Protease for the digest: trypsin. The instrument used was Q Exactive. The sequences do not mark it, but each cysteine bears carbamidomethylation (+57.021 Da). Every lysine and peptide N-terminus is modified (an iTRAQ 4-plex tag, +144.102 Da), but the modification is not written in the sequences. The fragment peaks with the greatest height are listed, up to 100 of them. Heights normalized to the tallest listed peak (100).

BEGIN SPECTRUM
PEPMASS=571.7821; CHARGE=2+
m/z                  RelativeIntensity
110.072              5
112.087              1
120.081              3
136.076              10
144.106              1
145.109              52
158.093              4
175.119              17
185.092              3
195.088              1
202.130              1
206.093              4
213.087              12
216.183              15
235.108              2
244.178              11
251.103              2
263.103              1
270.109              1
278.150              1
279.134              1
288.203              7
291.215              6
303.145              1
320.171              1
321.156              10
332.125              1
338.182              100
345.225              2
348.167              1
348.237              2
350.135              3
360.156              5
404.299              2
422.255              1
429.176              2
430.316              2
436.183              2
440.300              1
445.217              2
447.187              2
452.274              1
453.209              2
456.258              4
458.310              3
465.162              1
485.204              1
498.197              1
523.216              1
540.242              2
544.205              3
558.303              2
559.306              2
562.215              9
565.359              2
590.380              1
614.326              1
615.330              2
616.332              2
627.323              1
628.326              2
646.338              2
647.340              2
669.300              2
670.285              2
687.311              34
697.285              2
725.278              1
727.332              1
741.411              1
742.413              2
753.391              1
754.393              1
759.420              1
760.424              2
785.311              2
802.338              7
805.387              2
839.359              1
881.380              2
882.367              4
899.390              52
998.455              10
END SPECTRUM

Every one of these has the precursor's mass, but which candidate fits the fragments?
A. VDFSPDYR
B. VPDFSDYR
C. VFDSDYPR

The answer is B.

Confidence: very strong, 99%
Peaks accounted for: 175.119 = y1, 338.182 = y2, 453.209 = y3, 540.242 = y4, 687.311 = y5, 802.338 = y6, 899.390 = y7, 244.178 = b1, 456.258 = b3, 805.387 = b6, 158.093 = y1-NH3, 320.171 = y2-H2O, 321.156 = y2-NH3, 436.183 = y3-NH3, 523.216 = y4-NH3, 669.300 = y5-H2O, 670.285 = y5-NH3, 785.311 = y6-NH3, 881.380 = y7-H2O, 882.367 = y7-NH3, 216.183 = a1, 185.092 = internal PD-CO, 213.087 = internal PD, 235.108 = internal FS, 263.103 = internal DF, 332.125 = internal DFS-H2O, 350.135 = internal DFS, 360.156 = internal PDF, 447.187 = internal PDFS, 465.162 = internal DFSD, 562.215 = internal PDFSD, 725.278 = internal PDFSDY, 112.087 = immonium R-NH3, 120.081 = immonium F, 136.076 = immonium Y, 145.109 = cleaved tag